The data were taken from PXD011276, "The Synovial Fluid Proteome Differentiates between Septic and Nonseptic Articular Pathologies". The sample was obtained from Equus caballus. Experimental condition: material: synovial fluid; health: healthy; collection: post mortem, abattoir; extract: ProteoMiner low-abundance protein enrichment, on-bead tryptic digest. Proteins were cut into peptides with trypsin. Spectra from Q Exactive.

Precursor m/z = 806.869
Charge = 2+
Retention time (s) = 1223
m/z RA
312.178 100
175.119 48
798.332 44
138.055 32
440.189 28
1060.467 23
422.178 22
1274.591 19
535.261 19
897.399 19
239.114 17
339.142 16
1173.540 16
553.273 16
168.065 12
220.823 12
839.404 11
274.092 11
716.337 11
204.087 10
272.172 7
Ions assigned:
ion	m/z
y2	312.178
y1	175.119
y6	798.332
b4	440.189
y8	1060.467
b4-H2O	422.178
y10	1274.591
b5-H2O	535.261
y7	897.399
HT internal	239.114
b3	339.142
y9	1173.540
b5	553.273
b6	716.337
Call: (cam)-GSHTLYVPNC(cam)DHR - more likely than not / GSH(cam)TLYVPNC(cam)DHR - less likely